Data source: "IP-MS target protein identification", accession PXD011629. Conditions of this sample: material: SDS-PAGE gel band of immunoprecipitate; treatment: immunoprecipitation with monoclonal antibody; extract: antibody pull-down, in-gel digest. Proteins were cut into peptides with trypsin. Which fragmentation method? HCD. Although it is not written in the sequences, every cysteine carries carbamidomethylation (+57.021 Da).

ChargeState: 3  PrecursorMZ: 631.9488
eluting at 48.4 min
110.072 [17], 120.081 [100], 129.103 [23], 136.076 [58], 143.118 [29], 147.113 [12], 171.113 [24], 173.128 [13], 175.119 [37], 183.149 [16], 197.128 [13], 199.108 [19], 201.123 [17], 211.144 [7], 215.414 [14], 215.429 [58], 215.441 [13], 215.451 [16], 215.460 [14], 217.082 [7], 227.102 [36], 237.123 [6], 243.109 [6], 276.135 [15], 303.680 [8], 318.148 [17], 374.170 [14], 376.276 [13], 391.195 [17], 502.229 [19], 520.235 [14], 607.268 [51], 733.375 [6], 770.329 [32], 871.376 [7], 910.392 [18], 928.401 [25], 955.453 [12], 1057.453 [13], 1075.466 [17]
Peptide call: GLM[+15.9949]PEFQFGTYSESER - confident, 99%
Modified residues: oxidation on M3 | Mass error: -0.3 ppm | Bond coverage: 10 of 15 | Observed mass: 1892.825 Da | Order not shown by the fragments: G1-L2, P4-Q7, S14-E15
Marked peaks:
  120.081 F immonium
  136.076 Y immonium
  143.118 a2
  171.113 b2
  175.119 y1
  199.108 int PE-CO
  217.082 int SE
  227.102 int PE
  276.135 int FQ
  318.148 b3
  374.170 y3-NH3
  391.195 y3
  502.229 y4-H2O
  520.235 y4
  607.268 y5
  770.329 y6
  871.376 y7
  910.392 y8-H2O
  928.401 y8
  1057.453 y9-H2O
  1075.466 y9